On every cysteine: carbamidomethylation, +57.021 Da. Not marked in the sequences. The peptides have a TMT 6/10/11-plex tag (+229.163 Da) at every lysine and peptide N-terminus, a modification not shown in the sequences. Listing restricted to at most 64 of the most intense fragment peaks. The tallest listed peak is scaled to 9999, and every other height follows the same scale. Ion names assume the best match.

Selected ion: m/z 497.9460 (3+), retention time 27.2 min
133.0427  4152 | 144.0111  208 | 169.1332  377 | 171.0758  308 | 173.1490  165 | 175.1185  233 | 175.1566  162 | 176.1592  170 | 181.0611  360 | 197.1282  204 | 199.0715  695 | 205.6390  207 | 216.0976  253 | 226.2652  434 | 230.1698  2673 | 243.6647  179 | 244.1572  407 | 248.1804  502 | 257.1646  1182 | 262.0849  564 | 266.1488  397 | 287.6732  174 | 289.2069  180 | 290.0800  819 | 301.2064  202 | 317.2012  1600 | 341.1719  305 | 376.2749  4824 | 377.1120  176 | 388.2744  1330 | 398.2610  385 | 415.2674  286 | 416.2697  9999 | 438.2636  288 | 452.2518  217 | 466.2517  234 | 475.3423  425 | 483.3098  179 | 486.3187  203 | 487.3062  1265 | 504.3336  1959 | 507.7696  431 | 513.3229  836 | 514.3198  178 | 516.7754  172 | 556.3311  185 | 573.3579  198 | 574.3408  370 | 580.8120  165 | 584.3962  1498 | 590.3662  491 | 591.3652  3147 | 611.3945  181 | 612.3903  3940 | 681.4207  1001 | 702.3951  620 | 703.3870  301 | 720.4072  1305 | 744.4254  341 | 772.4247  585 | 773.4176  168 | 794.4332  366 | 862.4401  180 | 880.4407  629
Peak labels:
133.0427: imm. C(cam)
169.1332: internal VP-CO
197.1282: internal VP
216.0976: internal SQ
230.1698: intact tag
244.1572: y2-NH3++
262.0849: internal CE-CO
287.6732: y3-NH3++
289.2069: a1
290.0800: internal CE
317.2012: b1
376.2749: y1
377.1120: internal CES
388.2744: a2
398.2610: b2-H2O
416.2697: b2
487.3062: y2-NH3
504.3336: y2
513.3229: b3
573.3579: y3-H2O
574.3408: y3-NH3
584.3962: a4
591.3652: y3
612.3903: b4
702.3951: y4-H2O
703.3870: y4-NH3
720.4072: y4
744.4254: a5
772.4247: b5
880.4407: y5
First choice: SVPVCESQK
Chance of being right: 99%
Molecular formula: C58[13C]8H112N14[15N]2O20S
Calculated monoisotopic mass: 1490.8169 Da
Precursor error: -0.5 ppm
Matched intensity: 80%
Bonds covered: 8 of 8
Protein match: Chromosome alignment-maintaining phosphoprotein 1 (CHAMP1, Q96JM3)
Species: Homo sapiens

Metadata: The biological source of the sample is Homo sapiens. Recorded for this sample: strain: SaOS-2; material: osteosarcoma cells; tmt mix: MST4 overexpression and empty vector control, three replicates each. The protease here was trypsin. Precursors were fragmented using HCD; instrument: Orbitrap Fusion.